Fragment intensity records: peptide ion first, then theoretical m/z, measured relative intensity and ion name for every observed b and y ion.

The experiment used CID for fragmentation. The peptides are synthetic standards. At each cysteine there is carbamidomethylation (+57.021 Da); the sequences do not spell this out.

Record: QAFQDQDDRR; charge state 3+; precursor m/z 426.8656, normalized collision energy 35
	402.683 100 (y6^2)
	466.713 58 (y7^2)
	345.170 53 (y5^2)
	540.247 37 (y8^2)
	223.627 32 (y3^2)
	166.114 26 (y2^2)

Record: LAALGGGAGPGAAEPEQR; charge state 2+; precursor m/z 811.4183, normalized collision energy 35
	529.273 100 (y4)
	1093.564 68 (b14)
	1011.485 54 (y10)
	954.464 40 (y9)
	658.315 25 (y5)
	729.353 25 (y6)
	683.839 22 (y15^2)
	1253.587 20 (y14)
	611.351 19 (b8)
	1196.565 18 (y13)
	668.373 14 (b9)
	719.358 14 (y16^2)
	964.521 13 (b13)
	893.484 12 (b12)
	303.178 10 (y2)
	1139.544 10 (y12)
	1082.522 9 (y11)
	540.314 5 (b7)
	541.765 4 (y11^2)
	627.297 4 (y14^2)
	754.876 4 (y17^2)
	800.390 4 (y7)
	857.411 4 (y8)
	1319.659 4 (b16)
	256.166 3 (b3)
	426.271 3 (b5)
	765.425 3 (b10)
	369.250 2 (b4)
	570.276 2 (y12^2)
	598.786 2 (y13^2)
	822.447 2 (b11)
	1447.718 2 (b17)
	483.293 1 (b6)
	506.246 1 (y10^2)

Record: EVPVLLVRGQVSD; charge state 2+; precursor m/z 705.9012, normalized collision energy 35
	591.846 100 (y11^2)
	595.866 25 (b11^2)
	661.326 18 (y6)
	760.395 18 (y7)
	906.577 16 (b8)
	1091.657 12 (b10)
	873.479 11 (y8)
	546.332 9 (b10^2)
	651.408 9 (b6)
	505.225 8 (y5)
	639.382 7 (b12^2)
	750.476 7 (b7)
	986.563 7 (y9)
	1182.684 7 (y11)
	1190.726 7 (b11)
	482.303 6 (b9^2)
	320.145 4 (y3)
	538.324 4 (b5)
	221.077 3 (y2)
	641.380 3 (y12^2)
	963.599 2 (b9)
	437.243 1 (y8^2)

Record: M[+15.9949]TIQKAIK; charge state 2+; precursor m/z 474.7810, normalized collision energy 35
	802.449 100 (b7)
	700.472 67 (y6)
	587.388 48 (y5)
	689.365 33 (b6)
	147.113 29 (y1)
	249.090 29 (b2)
	459.329 29 (y4)
	331.234 24 (y3)
	260.197 19 (y2)
	362.174 19 (b3)
	801.519 19 (y7)
	345.186 10 (b6^2)
	401.728 10 (b7^2)
	490.233 10 (b4)
	618.328 10 (b5)
	350.739 5 (y6^2)

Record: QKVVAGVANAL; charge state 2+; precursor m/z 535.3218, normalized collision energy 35
	526.335 100 (b5)
	469.775 85 (b10^2)
	682.425 49 (b7)
	615.346 42 (y7)
	455.298 41 (b4)
	388.219 37 (y4)
	434.256 28 (b9^2)
	753.462 18 (b8)
	257.161 13 (b2)
	714.414 13 (y8)
	867.505 13 (b9)
	813.483 12 (y9)
	471.293 11 (y10^2)
	487.287 11 (y5)
	544.309 11 (y6)
	203.139 9 (y2)
	356.229 9 (b3)
	317.182 8 (y3)
	341.716 5 (b7^2)
	583.356 5 (b6)
	377.235 3 (b8^2)
	938.542 3 (b10)
	941.578 3 (y10)

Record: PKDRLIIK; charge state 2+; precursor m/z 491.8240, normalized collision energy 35
	418.771 100 (b7^2)
	836.535 91 (b7)
	723.451 65 (b6)
	757.493 28 (y6)
	362.229 26 (b6^2)
	642.466 26 (y5)
	260.197 25 (y2)
	341.182 19 (b3)
	443.298 15 (y7^2)
	147.113 11 (y1)
	226.155 11 (b2)
	610.367 6 (b5)
	885.588 6 (y7)
	373.281 4 (y3)
	486.365 2 (y4)
	497.283 2 (b4)
	379.250 1 (y6^2)

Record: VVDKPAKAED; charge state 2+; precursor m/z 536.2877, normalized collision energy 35
	630.309 100 (y6)
	873.431 52 (y8)
	469.769 43 (b9^2)
	486.753 43 (y9^2)
	437.219 40 (y8^2)
	758.404 26 (y7)
	738.451 19 (b7)
	314.171 17 (b3)
	199.144 14 (b2)
	809.488 14 (b8)
	379.706 12 (y7^2)
	442.266 10 (b4)
	462.219 7 (y4)
	405.248 5 (b8^2)
	938.531 5 (b9)
	972.500 5 (y9)
	263.087 2 (y2)

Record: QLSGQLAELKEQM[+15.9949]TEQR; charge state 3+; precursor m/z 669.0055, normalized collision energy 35
	663.357 100 (b12^2)
	882.433 88 (y15^2)
	746.377 63 (y12^2)
	689.835 44 (y11^2)
	533.268 32 (y4)
	589.795 30 (y9^2)
	654.317 25 (y10^2)
	810.406 17 (y13^2)
	838.917 14 (y14^2)
	303.178 13 (y2)
	680.303 12 (y5)
	937.404 9 (y7)
	808.362 5 (y6)
	242.150 4 (b2)
	938.975 4 (y16^2)
	386.203 3 (b4)
	432.220 3 (y3)
	469.206 3 (y7^2)
	534.806 3 (b10^2)
	940.510 2 (b9)
	599.327 1 (b11^2)
	851.919 1 (b15^2)

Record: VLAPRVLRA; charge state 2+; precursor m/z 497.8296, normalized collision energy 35
	453.306 100 (b8^2)
	213.160 74 (b2)
	356.235 57 (y6^2)
	458.309 26 (y4)
	749.503 23 (b7)
	391.753 21 (y7^2)
	448.295 21 (y8^2)
	284.197 19 (b3)
	537.351 10 (b5)
	359.240 9 (y3)
	711.462 9 (y6)
	229.658 7 (y4^2)
	636.419 7 (b6)
	782.500 6 (y7)
	307.708 4 (y5^2)
	375.255 4 (b7^2)
	381.250 4 (b4)
	246.156 3 (y2)